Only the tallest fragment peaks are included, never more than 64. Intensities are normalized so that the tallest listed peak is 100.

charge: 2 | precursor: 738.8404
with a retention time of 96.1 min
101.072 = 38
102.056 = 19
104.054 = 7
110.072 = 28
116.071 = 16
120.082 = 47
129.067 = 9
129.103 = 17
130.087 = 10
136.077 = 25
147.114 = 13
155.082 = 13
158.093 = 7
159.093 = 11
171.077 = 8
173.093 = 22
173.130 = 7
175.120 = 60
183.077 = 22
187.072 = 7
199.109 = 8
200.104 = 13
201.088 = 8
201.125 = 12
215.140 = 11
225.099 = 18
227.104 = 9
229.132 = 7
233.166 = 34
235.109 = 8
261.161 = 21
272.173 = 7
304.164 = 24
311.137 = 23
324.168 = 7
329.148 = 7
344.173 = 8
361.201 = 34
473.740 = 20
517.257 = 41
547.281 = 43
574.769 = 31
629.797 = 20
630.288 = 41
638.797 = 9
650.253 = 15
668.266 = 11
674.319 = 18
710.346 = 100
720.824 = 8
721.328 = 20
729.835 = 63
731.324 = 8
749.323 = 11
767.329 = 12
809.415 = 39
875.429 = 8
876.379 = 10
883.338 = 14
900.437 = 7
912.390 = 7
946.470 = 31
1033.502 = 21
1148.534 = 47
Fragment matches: y1 175.12 | y2 361.20 | y3 547.28 | y4 710.35 | y5 809.42 | y6 946.47 | y6^2 473.74 | y7 1033.50 | y7^2 517.26 | y8 1148.53 | y8^2 574.77 | y9^2 638.80 | y10^2 674.32 | b2 201.09 | b3 329.15 | b6 668.27 | b7 767.33 | y1-NH3 158.09 | y2-NH3 344.17 | y9-H2O^2 629.80 | y9-NH3^2 630.29 | b2-H2O 183.08 | b3-H2O 311.14 | b6-H2O 650.25 | b7-H2O 749.32 | b8-H2O 912.39 | a1 102.06 | a2 173.09 | parent-H2O^2 729.84 | int AQ 200.10 | int SH 225.10 | int SHV 324.17 | Q immonium 101.07 | H immonium 110.07 | Y immonium 136.08 | W immonium 159.09
Peptide matches:
1) EAQN[Deamidated]SHVYWWR (prob. 99%)
Mods: deamidation on N4; Monoisotopic mass: 1475.6582 Da; Organism: Homo sapiens; Measured neutral mass: 1475.666 Da; Order taken from the database: none

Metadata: The sample was sourced from Homo sapiens. Sample conditions: method: Q Exactive, LC-MS/MS. Protease used: trypsin. The peptide ions were fragmented by HCD.